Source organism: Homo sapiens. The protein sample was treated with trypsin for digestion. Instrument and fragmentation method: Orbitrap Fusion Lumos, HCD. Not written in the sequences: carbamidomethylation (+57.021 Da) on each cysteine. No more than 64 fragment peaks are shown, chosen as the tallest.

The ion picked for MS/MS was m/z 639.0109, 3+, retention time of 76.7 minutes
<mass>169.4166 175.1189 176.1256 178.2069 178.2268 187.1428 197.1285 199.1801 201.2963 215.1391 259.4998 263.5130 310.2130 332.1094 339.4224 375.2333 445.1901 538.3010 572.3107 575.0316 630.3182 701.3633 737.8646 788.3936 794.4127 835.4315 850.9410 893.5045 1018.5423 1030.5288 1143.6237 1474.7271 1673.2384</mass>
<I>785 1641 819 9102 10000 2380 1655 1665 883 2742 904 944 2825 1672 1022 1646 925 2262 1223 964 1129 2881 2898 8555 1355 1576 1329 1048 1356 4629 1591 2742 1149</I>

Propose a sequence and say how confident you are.
LTLISEDIK[GG]SYYTVR
Estimated confidence: 0.99
Competing matches: -

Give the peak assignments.
m/z 175.1189: y1
m/z 187.1428: a2
m/z 197.1285: b2-H2O
m/z 215.1391: b2
m/z 310.2130: b3-H2O
m/z 332.1094: internal SED
m/z 375.2333: y3
m/z 445.1901: internal ISED
m/z 538.3010: y4
m/z 572.3107: y8²⁺
m/z 701.3633: y5
m/z 737.8646: y11²⁺
m/z 788.3936: y6
m/z 794.4127: y12²⁺
m/z 850.9410: y13²⁺
m/z 1030.5288: y7
m/z 1143.6237: y8
m/z 1474.7271: y11

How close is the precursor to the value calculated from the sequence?
The mass error is +0.5 ppm, as the calculated m/z is 639.0106.

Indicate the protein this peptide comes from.
Tyrosine-protein phosphatase non-receptor type 1 (PTPN1, P18031), residues 142 to 156.

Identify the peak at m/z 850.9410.
At m/z 850.9410: y13²⁺, corresponding to the last 13 residues (LISEDIKSYYTVR), charge 2+.

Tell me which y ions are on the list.
y1, y3, y4, y5, y6, y7, y8, y11, y12 and y13.